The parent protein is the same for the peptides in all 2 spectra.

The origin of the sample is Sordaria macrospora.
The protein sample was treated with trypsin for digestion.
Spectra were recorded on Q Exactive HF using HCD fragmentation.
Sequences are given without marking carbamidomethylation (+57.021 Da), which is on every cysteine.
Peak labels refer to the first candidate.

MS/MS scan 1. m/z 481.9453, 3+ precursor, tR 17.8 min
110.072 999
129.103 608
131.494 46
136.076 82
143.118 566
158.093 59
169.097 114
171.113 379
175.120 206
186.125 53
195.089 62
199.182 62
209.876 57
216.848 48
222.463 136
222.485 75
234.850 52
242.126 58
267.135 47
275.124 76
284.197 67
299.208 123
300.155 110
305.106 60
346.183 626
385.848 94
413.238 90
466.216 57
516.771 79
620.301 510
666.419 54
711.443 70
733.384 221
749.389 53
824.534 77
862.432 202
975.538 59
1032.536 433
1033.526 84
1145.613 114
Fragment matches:
110.072  immonium H
346.183  y_3
143.118  internal GI-CO
620.301  y_5
1032.536  y_9
171.113  internal GI
733.384  y_6
175.120  y_1
862.432  y_7
299.208  b_3
169.097  b_2-NH3
1145.613  y_10
300.155  internal GLE
413.238  internal IGLE
516.771  y_9(2+)
824.534  b_8
275.124  internal HH
711.443  b_7
284.197  internal GII
195.089  internal HG
158.093  y_1-NH3
242.126  y_4(2+)
466.216  y_4-NH3
186.125  b_2
Assignment: KGIIGLEIHHGNR
Assignment confidence: 99%

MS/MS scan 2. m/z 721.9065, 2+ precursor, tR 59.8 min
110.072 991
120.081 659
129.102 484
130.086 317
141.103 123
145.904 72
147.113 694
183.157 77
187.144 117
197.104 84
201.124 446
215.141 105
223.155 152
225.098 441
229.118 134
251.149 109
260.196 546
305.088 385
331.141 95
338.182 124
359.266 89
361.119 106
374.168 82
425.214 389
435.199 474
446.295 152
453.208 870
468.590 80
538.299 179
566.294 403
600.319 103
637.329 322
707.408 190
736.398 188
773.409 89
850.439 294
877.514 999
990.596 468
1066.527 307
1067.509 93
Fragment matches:
877.514  y_8
110.072  immonium H
453.208  b_4
147.113  y_1
120.081  immonium F
260.196  y_2
129.102  y_1-H2O
435.199  b_4-H2O
990.596  y_9
201.124  a_2
225.098  internal SH
566.294  b_5
425.214  a_4
637.329  b_6
130.086  y_1-NH3
1066.527  b_10-H2O
850.439  b_8
707.408  y_6
736.398  b_7
538.299  a_5
446.295  y_4
223.155  internal HI-CO
229.118  b_2
338.182  internal LSH
251.149  internal HI
1067.509  b_10-NH3
359.266  y_3
197.104  internal SH-CO
Assignment: DLSHIAVNFSVIK
Assignment confidence: 99%

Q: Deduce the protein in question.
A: Large ribosomal subunit protein uL6 alpha-beta domain-containing protein (SMACR_04274, A0A8S9A2S4).

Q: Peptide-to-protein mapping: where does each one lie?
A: DLSHIAVNFSVIK (37-49), KGIIGLEIHHGNR (50-62).

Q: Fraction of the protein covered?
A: The sequence coverage is 26 of 193 residues, equal to 13%.